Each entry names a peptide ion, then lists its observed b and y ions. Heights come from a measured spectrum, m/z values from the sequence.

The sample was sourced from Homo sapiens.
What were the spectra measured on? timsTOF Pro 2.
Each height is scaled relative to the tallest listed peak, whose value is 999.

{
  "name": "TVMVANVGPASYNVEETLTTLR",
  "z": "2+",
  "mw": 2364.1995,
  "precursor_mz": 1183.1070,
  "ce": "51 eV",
  "ions": [
  {"mz": 431.232, "ab": 937, "ion": "b(4)"},
  {"mz": 502.269, "ab": 793, "ion": "b(5)"},
  {"mz": 603.382, "ab": 278, "ion": "y(5)"},
  {"mz": 616.312, "ab": 999, "ion": "b(6)"},
  {"mz": 704.430, "ab": 536, "ion": "y(6)"},
  {"mz": 715.381, "ab": 608, "ion": "b(7)"},
  {"mz": 772.402, "ab": 639, "ion": "b(8)"},
  {"mz": 833.473, "ab": 463, "ion": "y(7)"},
  {"mz": 962.515, "ab": 391, "ion": "y(8)"},
  {"mz": 1027.524, "ab": 649, "ion": "b(11)"},
  {"mz": 1061.584, "ab": 494, "ion": "y(9)"},
  {"mz": 1175.627, "ab": 556, "ion": "y(10)"},
  {"mz": 1338.690, "ab": 618, "ion": "y(11)"},
  {"mz": 1593.812, "ab": 566, "ion": "y(14)"},
  {"mz": 1650.833, "ab": 679, "ion": "y(15)"}
]
}

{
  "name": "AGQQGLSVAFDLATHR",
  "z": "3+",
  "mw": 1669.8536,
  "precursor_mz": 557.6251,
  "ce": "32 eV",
  "ions": [
  {"mz": 257.124, "ab": 349, "ion": "b(3)"},
  {"mz": 312.178, "ab": 280, "ion": "y(2)"},
  {"mz": 385.183, "ab": 285, "ion": "b(4)"},
  {"mz": 413.226, "ab": 332, "ion": "y(3)"},
  {"mz": 430.225, "ab": 527, "ion": "y(7)^2+"},
  {"mz": 442.204, "ab": 208, "ion": "b(5)"},
  {"mz": 465.743, "ab": 327, "ion": "y(8)^2+"},
  {"mz": 484.263, "ab": 553, "ion": "y(4)"},
  {"mz": 515.277, "ab": 408, "ion": "y(9)^2+"},
  {"mz": 555.289, "ab": 332, "ion": "b(6)"},
  {"mz": 558.793, "ab": 489, "ion": "y(10)^2+"},
  {"mz": 597.347, "ab": 999, "ion": "y(5)"},
  {"mz": 615.336, "ab": 204, "ion": "y(11)^2+"},
  {"mz": 643.846, "ab": 485, "ion": "y(12)^2+"},
  {"mz": 712.374, "ab": 795, "ion": "y(6)"},
  {"mz": 741.389, "ab": 51, "ion": "b(8)"},
  {"mz": 800.416, "ab": 306, "ion": "y(15)^2+"},
  {"mz": 859.442, "ab": 842, "ion": "y(7)"},
  {"mz": 930.479, "ab": 961, "ion": "y(8)"},
  {"mz": 1029.548, "ab": 166, "ion": "y(9)"},
  {"mz": 1116.580, "ab": 238, "ion": "y(10)"},
  {"mz": 1229.664, "ab": 259, "ion": "y(11)"},
  {"mz": 1286.685, "ab": 378, "ion": "y(12)"}
]
}

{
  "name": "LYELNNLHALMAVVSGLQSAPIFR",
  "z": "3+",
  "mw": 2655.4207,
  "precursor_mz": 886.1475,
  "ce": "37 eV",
  "ions": [
  {"mz": 406.197, "ab": 268, "ion": "b(3)"},
  {"mz": 532.324, "ab": 999, "ion": "y(4)"},
  {"mz": 534.777, "ab": 60, "ion": "b(9)^2+"},
  {"mz": 603.361, "ab": 469, "ion": "y(5)"},
  {"mz": 690.393, "ab": 416, "ion": "y(6)"},
  {"mz": 791.427, "ab": 784, "ion": "b(14)^2+"},
  {"mz": 818.452, "ab": 543, "ion": "y(7)"},
  {"mz": 931.536, "ab": 375, "ion": "y(8)"},
  {"mz": 988.557, "ab": 449, "ion": "y(9)"},
  {"mz": 1075.589, "ab": 469, "ion": "y(10)"}
]
}

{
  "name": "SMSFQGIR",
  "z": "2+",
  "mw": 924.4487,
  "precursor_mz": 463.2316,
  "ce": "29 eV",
  "ions": [
  {"mz": 219.080, "ab": 94, "ion": "b(2)"},
  {"mz": 306.112, "ab": 75, "ion": "b(3)"},
  {"mz": 345.224, "ab": 142, "ion": "y(3)"},
  {"mz": 473.283, "ab": 53, "ion": "y(4)"},
  {"mz": 581.239, "ab": 52, "ion": "b(5)"},
  {"mz": 620.352, "ab": 310, "ion": "y(5)"},
  {"mz": 707.383, "ab": 999, "ion": "y(6)"},
  {"mz": 838.424, "ab": 75, "ion": "y(7)"}
]
}

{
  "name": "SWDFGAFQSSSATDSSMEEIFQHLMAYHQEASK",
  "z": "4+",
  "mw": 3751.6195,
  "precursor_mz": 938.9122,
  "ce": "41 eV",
  "ions": [
  {"mz": 274.119, "ab": 518, "ion": "b(2)"},
  {"mz": 389.146, "ab": 382, "ion": "b(3)"},
  {"mz": 467.225, "ab": 324, "ion": "y(8)^2+"},
  {"mz": 536.214, "ab": 622, "ion": "b(4)"},
  {"mz": 562.283, "ab": 455, "ion": "y(5)"},
  {"mz": 589.287, "ab": 471, "ion": "y(10)^2+"},
  {"mz": 593.235, "ab": 356, "ion": "b(5)"},
  {"mz": 657.817, "ab": 507, "ion": "y(11)^2+"},
  {"mz": 664.273, "ab": 999, "ion": "b(6)"},
  {"mz": 699.342, "ab": 387, "ion": "y(6)"},
  {"mz": 721.846, "ab": 319, "ion": "y(12)^2+"},
  {"mz": 795.380, "ab": 994, "ion": "y(13)^2+"},
  {"mz": 811.341, "ab": 445, "ion": "b(7)"},
  {"mz": 851.922, "ab": 513, "ion": "y(14)^2+"},
  {"mz": 862.405, "ab": 507, "ion": "y(7)"},
  {"mz": 916.443, "ab": 727, "ion": "y(15)^2+"},
  {"mz": 933.442, "ab": 429, "ion": "y(8)"},
  {"mz": 939.400, "ab": 633, "ion": "b(8)"},
  {"mz": 980.965, "ab": 486, "ion": "y(16)^2+"},
  {"mz": 1026.432, "ab": 476, "ion": "b(9)"},
  {"mz": 1046.485, "ab": 711, "ion": "y(17)^2+"},
  {"mz": 1064.483, "ab": 335, "ion": "y(9)"},
  {"mz": 1090.001, "ab": 345, "ion": "y(18)^2+"},
  {"mz": 1113.464, "ab": 309, "ion": "b(10)"},
  {"mz": 1133.517, "ab": 424, "ion": "y(19)^2+"},
  {"mz": 1177.567, "ab": 366, "ion": "y(10)"},
  {"mz": 1191.031, "ab": 518, "ion": "y(20)^2+"},
  {"mz": 1241.554, "ab": 957, "ion": "y(21)^2+"},
  {"mz": 1271.533, "ab": 319, "ion": "b(12)"},
  {"mz": 1277.073, "ab": 607, "ion": "y(22)^2+"},
  {"mz": 1320.589, "ab": 460, "ion": "y(23)^2+"},
  {"mz": 1364.105, "ab": 47, "ion": "y(24)^2+"},
  {"mz": 1407.621, "ab": 350, "ion": "y(25)^2+"},
  {"mz": 1471.650, "ab": 340, "ion": "y(26)^2+"},
  {"mz": 1487.607, "ab": 272, "ion": "b(14)"}
]
}

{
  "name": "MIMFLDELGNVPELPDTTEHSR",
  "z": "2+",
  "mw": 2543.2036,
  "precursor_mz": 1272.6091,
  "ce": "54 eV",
  "ions": [
  {"mz": 399.210, "ab": 566, "ion": "y(3)"},
  {"mz": 528.253, "ab": 999, "ion": "y(4)"},
  {"mz": 751.352, "ab": 321, "ion": "b(6)"},
  {"mz": 880.394, "ab": 503, "ion": "b(7)"},
  {"mz": 942.428, "ab": 496, "ion": "y(8)"},
  {"mz": 993.478, "ab": 845, "ion": "b(8)"},
  {"mz": 1050.500, "ab": 328, "ion": "b(9)"},
  {"mz": 1055.512, "ab": 419, "ion": "y(9)"},
  {"mz": 1164.543, "ab": 566, "ion": "b(10)"},
  {"mz": 1263.611, "ab": 259, "ion": "b(11)"},
  {"mz": 1281.607, "ab": 761, "ion": "y(11)"},
  {"mz": 1551.740, "ab": 133, "ion": "y(14)"}
]
}

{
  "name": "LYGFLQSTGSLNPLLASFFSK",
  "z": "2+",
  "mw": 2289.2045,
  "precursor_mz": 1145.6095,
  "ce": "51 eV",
  "ions": [
  {"mz": 277.155, "ab": 931, "ion": "b(2)"},
  {"mz": 334.176, "ab": 918, "ion": "b(3)"},
  {"mz": 381.213, "ab": 754, "ion": "y(3)"},
  {"mz": 481.245, "ab": 374, "ion": "b(4)"},
  {"mz": 528.282, "ab": 476, "ion": "y(4)"},
  {"mz": 594.329, "ab": 279, "ion": "b(5)"},
  {"mz": 615.314, "ab": 700, "ion": "y(5)"},
  {"mz": 686.351, "ab": 741, "ion": "y(6)"},
  {"mz": 722.387, "ab": 537, "ion": "b(6)"},
  {"mz": 799.435, "ab": 809, "ion": "y(7)"},
  {"mz": 809.419, "ab": 333, "ion": "b(7)"},
  {"mz": 910.467, "ab": 999, "ion": "b(8)"},
  {"mz": 912.519, "ab": 482, "ion": "y(8)"},
  {"mz": 967.488, "ab": 462, "ion": "b(9)"},
  {"mz": 1009.572, "ab": 449, "ion": "y(9)"},
  {"mz": 1054.520, "ab": 299, "ion": "b(10)"},
  {"mz": 1123.615, "ab": 530, "ion": "y(10)"},
  {"mz": 1167.604, "ab": 449, "ion": "b(11)"},
  {"mz": 1236.699, "ab": 394, "ion": "y(11)"},
  {"mz": 1281.647, "ab": 856, "ion": "b(12)"},
  {"mz": 1323.731, "ab": 476, "ion": "y(12)"},
  {"mz": 1378.700, "ab": 503, "ion": "b(13)"},
  {"mz": 1380.752, "ab": 313, "ion": "y(13)"},
  {"mz": 1481.800, "ab": 190, "ion": "y(14)"},
  {"mz": 1568.832, "ab": 136, "ion": "y(15)"},
  {"mz": 1696.891, "ab": 238, "ion": "y(16)"}
]
}

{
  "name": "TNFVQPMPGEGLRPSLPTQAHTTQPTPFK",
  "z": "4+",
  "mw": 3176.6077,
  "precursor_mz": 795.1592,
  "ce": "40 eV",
  "ions": [
  {"mz": 216.098, "ab": 999, "ion": "b(2)"},
  {"mz": 363.166, "ab": 330, "ion": "b(3)"},
  {"mz": 391.234, "ab": 716, "ion": "y(3)"},
  {"mz": 462.235, "ab": 528, "ion": "b(4)"},
  {"mz": 564.296, "ab": 618, "ion": "y(10)^2+"},
  {"mz": 589.334, "ab": 372, "ion": "y(5)"},
  {"mz": 590.293, "ab": 264, "ion": "b(5)"},
  {"mz": 717.393, "ab": 288, "ion": "y(6)"},
  {"mz": 727.375, "ab": 650, "ion": "y(13)^2+"},
  {"mz": 818.441, "ab": 320, "ion": "y(7)"},
  {"mz": 827.433, "ab": 160, "ion": "y(15)^2+"},
  {"mz": 919.488, "ab": 250, "ion": "y(8)"},
  {"mz": 972.461, "ab": 231, "ion": "b(9)"},
  {"mz": 1010.552, "ab": 504, "ion": "y(18)^2+"},
  {"mz": 1056.547, "ab": 212, "ion": "y(9)"},
  {"mz": 1061.541, "ab": 250, "ion": "b(20)^2+"},
  {"mz": 1127.584, "ab": 306, "ion": "y(10)"},
  {"mz": 1132.095, "ab": 104, "ion": "y(21)^2+"},
  {"mz": 1180.594, "ab": 542, "ion": "b(22)^2+"},
  {"mz": 1180.621, "ab": 659, "ion": "y(22)^2+"},
  {"mz": 1246.142, "ab": 462, "ion": "y(23)^2+"},
  {"mz": 1271.609, "ab": 410, "ion": "b(12)"},
  {"mz": 1294.668, "ab": 320, "ion": "y(24)^2+"},
  {"mz": 1295.148, "ab": 476, "ion": "b(24)^2+"}
]
}

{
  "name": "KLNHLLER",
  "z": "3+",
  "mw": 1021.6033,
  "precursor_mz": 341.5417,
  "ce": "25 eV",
  "ions": [
  {"mz": 304.162, "ab": 776, "ion": "y(2)"},
  {"mz": 356.229, "ab": 196, "ion": "b(3)"},
  {"mz": 391.219, "ab": 837, "ion": "y(6)^2+"},
  {"mz": 417.246, "ab": 999, "ion": "y(3)"},
  {"mz": 447.761, "ab": 614, "ion": "y(7)^2+"},
  {"mz": 493.288, "ab": 290, "ion": "b(4)"},
  {"mz": 530.330, "ab": 580, "ion": "y(4)"},
  {"mz": 667.389, "ab": 614, "ion": "y(5)"},
  {"mz": 781.432, "ab": 175, "ion": "y(6)"}
]
}

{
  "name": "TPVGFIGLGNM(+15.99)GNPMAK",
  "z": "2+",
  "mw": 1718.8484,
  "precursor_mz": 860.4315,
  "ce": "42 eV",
  "ions": [
  {"mz": 298.176, "ab": 422, "ion": "b(3)"},
  {"mz": 355.198, "ab": 505, "ion": "b(4)"},
  {"mz": 446.243, "ab": 999, "ion": "y(4)"},
  {"mz": 502.266, "ab": 535, "ion": "b(5)"},
  {"mz": 615.350, "ab": 440, "ion": "b(6)"},
  {"mz": 617.308, "ab": 363, "ion": "y(6)"},
  {"mz": 672.372, "ab": 309, "ion": "b(7)"},
  {"mz": 764.343, "ab": 482, "ion": "y(7)"},
  {"mz": 785.456, "ab": 333, "ion": "b(8)"},
  {"mz": 842.477, "ab": 339, "ion": "b(9)"},
  {"mz": 878.386, "ab": 280, "ion": "y(8)"},
  {"mz": 935.407, "ab": 446, "ion": "y(9)"},
  {"mz": 956.520, "ab": 714, "ion": "b(10)"},
  {"mz": 1048.491, "ab": 309, "ion": "y(10)"},
  {"mz": 1105.513, "ab": 696, "ion": "y(11)"},
  {"mz": 1218.597, "ab": 303, "ion": "y(12)"},
  {"mz": 1422.687, "ab": 375, "ion": "y(14)"},
  {"mz": 1573.750, "ab": 119, "ion": "b(16)"}
]
}